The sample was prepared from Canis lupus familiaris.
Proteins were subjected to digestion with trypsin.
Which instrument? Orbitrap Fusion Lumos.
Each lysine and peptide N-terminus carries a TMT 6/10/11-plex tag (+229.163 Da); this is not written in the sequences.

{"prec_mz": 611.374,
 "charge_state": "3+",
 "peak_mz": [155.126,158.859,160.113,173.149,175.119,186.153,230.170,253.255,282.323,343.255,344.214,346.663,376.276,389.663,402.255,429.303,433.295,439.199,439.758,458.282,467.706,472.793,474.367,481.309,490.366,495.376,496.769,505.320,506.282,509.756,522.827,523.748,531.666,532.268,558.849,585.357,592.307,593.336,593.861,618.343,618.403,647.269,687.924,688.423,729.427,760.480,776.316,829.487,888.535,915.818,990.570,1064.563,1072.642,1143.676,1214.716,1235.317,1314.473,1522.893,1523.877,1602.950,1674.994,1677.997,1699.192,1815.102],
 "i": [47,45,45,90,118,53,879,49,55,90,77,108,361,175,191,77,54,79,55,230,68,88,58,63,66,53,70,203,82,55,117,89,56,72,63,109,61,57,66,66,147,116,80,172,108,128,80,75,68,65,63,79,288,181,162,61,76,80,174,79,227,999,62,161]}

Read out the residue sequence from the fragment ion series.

At charge 3+, a precursor m/z of 611.374 gives a neutral mass of 1831.100 Da.

From a start of water plus a proton (19.018), the y ions read from the C-terminal end:
y1 376.276: +357.258 = K(+229.16)
y2 505.320: +129.044 = E
y3 618.403: +113.083 = L/I
y5 760.480: +142.077 = perhaps A + A
y6 888.535: +128.055 = Q
Spacing between the final y ion and MH+: 943.57 = an unresolved gap

b ions read from the N-terminal end; the starting point is a proton (1.007):
b1 343.255: +342.248 = L/I with the terminal +229.16
b2 458.282: +115.027 = D
b? 1072.642: +614.360 = an unresolved gap
b? 1143.676: +71.034 = A
b? 1214.716: +71.040 = A
Beyond the last b ion, up to the whole peptide (MH+, less water): 599.38 = an unresolved gap

From b 458.282, y 888.535 and the neutral mass: 486.30 = a gap, perhaps E + K(+229.16)

That gives LD(486.30 Da)QAALEK; these steps do not settle the rest. Any L could be I.

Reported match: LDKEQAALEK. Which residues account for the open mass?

The gap of 486.30 is K[TMT6plex]E, calculated 486.300.
The whole peptide comes to 1831.102 Da, against 1831.100 measured.

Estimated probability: 99%
Fragment matches: 230.170: cleaved tag, 343.255: b1, 376.276: y1, 458.282: b2, 472.793: b4 2+, 505.320: y2, 618.403: y3, 687.924: y8 2+, 760.480: y5, 888.535: y6, 1072.642: b5, 1143.676: b6, 1214.716: b7